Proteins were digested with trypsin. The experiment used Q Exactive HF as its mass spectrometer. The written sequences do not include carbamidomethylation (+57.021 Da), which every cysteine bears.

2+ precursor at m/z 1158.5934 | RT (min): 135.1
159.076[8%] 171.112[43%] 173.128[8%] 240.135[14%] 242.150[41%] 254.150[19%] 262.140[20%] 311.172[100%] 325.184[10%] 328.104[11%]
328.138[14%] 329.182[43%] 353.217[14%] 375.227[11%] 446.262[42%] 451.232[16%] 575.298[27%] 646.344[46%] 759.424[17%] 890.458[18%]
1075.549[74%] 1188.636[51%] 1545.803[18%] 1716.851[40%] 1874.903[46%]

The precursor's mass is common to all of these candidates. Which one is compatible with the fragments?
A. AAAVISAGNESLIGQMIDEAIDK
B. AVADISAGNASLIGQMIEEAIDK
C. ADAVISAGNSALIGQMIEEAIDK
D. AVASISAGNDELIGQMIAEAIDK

D (AVASISAGNDELIGQMIAEAIDK). Matched ions (b and y): 4 for A, 6 for B, 4 for C and 15 for D.

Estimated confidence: 0.99
Annotation:
| m/z | ion |
|---|---|
| 159.076 | AS internal |
| 171.112 | b2 |
| 242.150 | b3 |
| 262.140 | y2 |
| 311.172 | b4-H2O |
| 329.182 | b4 |
| 375.227 | y3 |
| 446.262 | y4 |
| 575.298 | y5 |
| 646.344 | y6 |
| 759.424 | y7 |
| 890.458 | y8 |
| 1075.549 | y10 |
| 1188.636 | y11 |
| 1545.803 | y14 |
| 1716.851 | y16 |
| 1874.903 | y18 |